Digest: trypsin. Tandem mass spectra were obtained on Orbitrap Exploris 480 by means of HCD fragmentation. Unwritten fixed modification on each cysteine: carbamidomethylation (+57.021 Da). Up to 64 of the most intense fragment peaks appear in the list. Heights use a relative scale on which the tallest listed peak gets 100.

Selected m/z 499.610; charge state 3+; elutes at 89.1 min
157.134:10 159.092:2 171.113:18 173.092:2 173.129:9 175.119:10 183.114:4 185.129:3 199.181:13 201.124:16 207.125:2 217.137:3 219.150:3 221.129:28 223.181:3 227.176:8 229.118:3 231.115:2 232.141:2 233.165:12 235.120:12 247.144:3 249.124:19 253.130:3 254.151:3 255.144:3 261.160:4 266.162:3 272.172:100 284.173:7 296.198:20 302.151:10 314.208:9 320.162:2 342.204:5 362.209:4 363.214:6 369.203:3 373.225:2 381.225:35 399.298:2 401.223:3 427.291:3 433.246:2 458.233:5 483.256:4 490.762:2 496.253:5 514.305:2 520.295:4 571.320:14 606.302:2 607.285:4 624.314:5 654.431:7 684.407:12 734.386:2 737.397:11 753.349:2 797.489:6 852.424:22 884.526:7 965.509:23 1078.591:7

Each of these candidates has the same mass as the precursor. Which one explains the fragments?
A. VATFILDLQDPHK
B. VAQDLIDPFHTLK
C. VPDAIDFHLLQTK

Option A: VATFILDLQDPHK.

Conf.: 99%
Fragment annotation: y3 (381.225), y8 (965.509), y7 (852.424), b2 (171.113), y6 (737.397), internal ATF-H2O (302.151), y9 (1078.591), y2 (284.173), y3-H2O (363.214), y5 (624.314), y4 (496.253), internal ILD (342.204), y5-NH3 (607.285), internal TFI (362.209), y8^2 (483.256), b3-H2O (254.151), y2-H2O (266.162), b4-H2O (401.223), y6^2 (369.203), internal ATF (320.162), internal ATFI (433.246), b5-H2O (514.305), y5-H2O (606.302)
Probable second peptide in the scan: LSLLLADPR, 2+, precursor 499.31. Ions: y1 (175.119), b2 (201.124), y2 (272.172), b3 (314.208), b4 (427.291), y5 (571.320), y6 (684.407), y7 (797.489), y8 (884.526)